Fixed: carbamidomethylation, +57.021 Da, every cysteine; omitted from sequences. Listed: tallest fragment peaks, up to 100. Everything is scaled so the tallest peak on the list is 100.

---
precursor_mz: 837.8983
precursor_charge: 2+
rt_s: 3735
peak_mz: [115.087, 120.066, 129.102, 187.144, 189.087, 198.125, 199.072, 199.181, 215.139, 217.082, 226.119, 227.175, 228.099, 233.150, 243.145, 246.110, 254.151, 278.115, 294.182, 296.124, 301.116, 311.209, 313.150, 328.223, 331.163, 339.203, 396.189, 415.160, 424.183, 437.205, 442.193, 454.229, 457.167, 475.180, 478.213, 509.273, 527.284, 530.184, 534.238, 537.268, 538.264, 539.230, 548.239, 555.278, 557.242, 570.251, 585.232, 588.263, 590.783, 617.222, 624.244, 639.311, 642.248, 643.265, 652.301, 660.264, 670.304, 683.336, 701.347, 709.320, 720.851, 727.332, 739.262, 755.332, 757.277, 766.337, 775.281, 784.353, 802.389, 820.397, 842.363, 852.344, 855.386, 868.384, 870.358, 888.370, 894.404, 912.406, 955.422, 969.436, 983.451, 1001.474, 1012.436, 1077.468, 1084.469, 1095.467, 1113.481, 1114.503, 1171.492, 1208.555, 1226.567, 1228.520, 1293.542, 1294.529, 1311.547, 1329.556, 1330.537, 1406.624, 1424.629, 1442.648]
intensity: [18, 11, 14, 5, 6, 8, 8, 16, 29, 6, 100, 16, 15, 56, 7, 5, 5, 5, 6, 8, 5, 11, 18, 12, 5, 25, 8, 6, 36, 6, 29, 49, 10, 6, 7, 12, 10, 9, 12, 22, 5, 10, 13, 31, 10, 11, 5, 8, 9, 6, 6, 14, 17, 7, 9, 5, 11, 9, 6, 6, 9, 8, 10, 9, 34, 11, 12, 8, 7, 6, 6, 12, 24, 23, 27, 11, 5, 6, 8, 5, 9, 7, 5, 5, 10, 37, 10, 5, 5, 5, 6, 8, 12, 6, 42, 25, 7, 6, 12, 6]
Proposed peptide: ESPQIDGGAGGDSGTLLT (very strong, 99%)
Elemental formula: C68H111N19O30; Calculated monoisotopic mass: 1673.7744 Da; Mass error: +4.5 ppm; Bonds covered: 15 of 17; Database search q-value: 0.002; Neutral mass: 1673.782 Da
Fragment assignments: 120.066 [y1]; 233.150 [y2]; 820.397 [y9]; 217.082 [b2]; 442.193 [b4]; 555.278 [b5]; 670.304 [b6]; 727.332 [b7]; 784.353 [b8]; 855.386 [b9]; 912.406 [b10]; 969.436 [b11]; 1084.469 [b12]; 1171.492 [b13]; 1228.520 [b14]; 1329.556 [b15]; 1442.648 [b16]; 215.139 [y2-H2O]; 328.223 [y3-H2O]; 802.389 [y9-H2O]; 199.072 [b2-H2O]; 296.124 [b3-H2O]; 424.183 [b4-H2O]; 537.268 [b5-H2O]; 652.301 [b6-H2O]; 709.320 [b7-H2O]; 766.337 [b8-H2O]; 894.404 [b10-H2O]; 1311.547 [b15-H2O]; 1424.629 [b16-H2O]; 189.087 [a2]; 527.284 [a5]; 228.099 [internal SGT-H2O]; 246.110 [internal SGT]; 301.116 [internal DGGA]; 313.150 [internal SPQ]; 339.203 [internal PQI]; 454.229 [internal PQID]

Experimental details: Sample from Homo sapiens. Sample details: strain: BT245; material: cells; genotype: H3K27M knockout (mutant H3F3A allele disrupted); health: diffuse midline glioma, H3K27-altered; treatment: untreated; medium: tumour stem medium; extract: HLA class I immunoprecipitation (W6/32). The workflow contained no protease digestion step. Mass spectrometer Orbitrap Exploris 480, fragmentation HCD.